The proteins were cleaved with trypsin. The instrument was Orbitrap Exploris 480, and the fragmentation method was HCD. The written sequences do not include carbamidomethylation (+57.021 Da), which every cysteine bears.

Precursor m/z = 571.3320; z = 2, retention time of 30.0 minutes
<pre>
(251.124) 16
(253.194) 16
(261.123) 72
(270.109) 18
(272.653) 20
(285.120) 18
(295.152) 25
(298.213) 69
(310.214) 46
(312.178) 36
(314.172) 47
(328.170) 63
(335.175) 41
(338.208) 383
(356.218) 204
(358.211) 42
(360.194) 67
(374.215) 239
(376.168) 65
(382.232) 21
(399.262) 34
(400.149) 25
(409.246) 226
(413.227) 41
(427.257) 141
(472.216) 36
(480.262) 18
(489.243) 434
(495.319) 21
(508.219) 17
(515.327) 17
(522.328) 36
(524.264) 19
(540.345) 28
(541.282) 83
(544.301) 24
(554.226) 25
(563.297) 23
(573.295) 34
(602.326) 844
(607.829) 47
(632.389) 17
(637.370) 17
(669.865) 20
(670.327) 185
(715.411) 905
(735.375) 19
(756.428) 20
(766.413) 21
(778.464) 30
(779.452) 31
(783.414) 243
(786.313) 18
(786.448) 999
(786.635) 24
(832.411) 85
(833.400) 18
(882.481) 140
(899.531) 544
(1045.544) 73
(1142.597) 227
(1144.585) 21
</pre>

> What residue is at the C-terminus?
Arginine, symbol R.

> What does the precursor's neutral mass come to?
1140.649 Da, which is the difference m/z − 1.00728 multiplied by 2.

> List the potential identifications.
ELLALLDQAR [99%]

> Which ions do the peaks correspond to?
298.213 = internal-LLA | 338.208 = b3-H2O | 356.218 = b3 | 358.211 = y6++ | 374.215 = y3 | 399.262 = a4 | 409.246 = b4-H2O | 427.257 = b4 | 472.216 = y4-NH3 | 489.243 = y4 | 522.328 = b5-H2O | 540.345 = b5 | 602.326 = y5 | 715.411 = y6 | 786.448 = y7 | 899.531 = y8
Likely interfering peptide: PFMPVPYVIEQTHR (3+, m/z 571.96): 312.178 = y2 | 376.168 = b3 | 413.227 = y3 | 541.282 = y4 | 670.327 = y5 | 783.414 = y6 | 832.411 = b7 | 882.481 = y7 | 1045.544 = y8 | 1142.597 = y9